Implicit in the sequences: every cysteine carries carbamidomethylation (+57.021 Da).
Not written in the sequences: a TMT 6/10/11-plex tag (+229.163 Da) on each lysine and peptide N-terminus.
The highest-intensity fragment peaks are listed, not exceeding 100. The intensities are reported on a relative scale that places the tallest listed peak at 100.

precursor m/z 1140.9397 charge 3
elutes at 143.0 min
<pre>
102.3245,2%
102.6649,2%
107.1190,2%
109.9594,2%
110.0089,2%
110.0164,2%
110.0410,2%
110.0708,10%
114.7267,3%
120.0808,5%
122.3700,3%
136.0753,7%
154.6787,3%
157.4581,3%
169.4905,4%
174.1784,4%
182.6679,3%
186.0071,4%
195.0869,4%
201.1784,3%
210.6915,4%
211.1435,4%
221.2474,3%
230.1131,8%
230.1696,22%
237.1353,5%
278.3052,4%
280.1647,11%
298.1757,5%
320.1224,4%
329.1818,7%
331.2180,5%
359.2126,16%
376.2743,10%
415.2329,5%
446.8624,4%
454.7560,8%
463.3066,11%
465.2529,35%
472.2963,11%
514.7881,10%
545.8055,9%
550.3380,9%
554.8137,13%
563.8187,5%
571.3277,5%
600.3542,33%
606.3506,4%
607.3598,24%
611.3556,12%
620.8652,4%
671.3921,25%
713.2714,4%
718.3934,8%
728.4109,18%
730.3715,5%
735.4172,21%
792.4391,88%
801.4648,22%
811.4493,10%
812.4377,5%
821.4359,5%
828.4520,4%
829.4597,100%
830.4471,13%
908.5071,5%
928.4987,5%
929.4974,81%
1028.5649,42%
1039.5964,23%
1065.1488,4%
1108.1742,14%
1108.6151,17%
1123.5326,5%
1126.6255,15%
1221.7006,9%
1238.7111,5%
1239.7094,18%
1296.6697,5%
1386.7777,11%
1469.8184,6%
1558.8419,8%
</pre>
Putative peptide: ELQAGTPLSLFGDTYETQVIVHGQGSSK (prob. 0.99)
Error: -0.2 ppm; Share of listed intensity explained: 81%; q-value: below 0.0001; Protein's organism: Felis catus; Order taken from the database: P7-L8, G12-E16, T17-Q18
Fragment assignments:
376.2743: y1
463.3066: y2
550.3380: y3
607.3598: y4
735.4172: y5
792.4391: y6
929.4974: y7
465.2529: y7 2+
1028.5649: y8
514.7881: y8 2+
571.3277: y9 2+
620.8652: y10 2+
1469.8184: y12
1296.6697: y22 2+
359.2126: b1
472.2963: b2
600.3542: b3
671.3921: b4
728.4109: b5
829.4597: b6
1039.5964: b8
1126.6255: b9
1239.7094: b10
1386.7777: b11
718.3934: y5-NH3
811.4493: b6-H2O
812.4377: b6-NH3
908.5071: b7-H2O
1108.6151: b9-H2O
1221.7006: b10-H2O
331.2180: a1
801.4648: a6
195.0869: int HG
211.1435: int PL
230.1131: int TQ
237.1353: int VH
280.1647: int PLS-H2O
298.1757: int PLS
320.1224: int FGD
329.1818: int TQV
110.0708: Imm-H
120.0808: Imm-F
136.0753: Imm-Y
230.1696: whole tag

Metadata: This one is from Felis catus. Sample details: material: kidney cortex. The proteins were cleaved with trypsin. The instrument in this experiment was Orbitrap Fusion Lumos.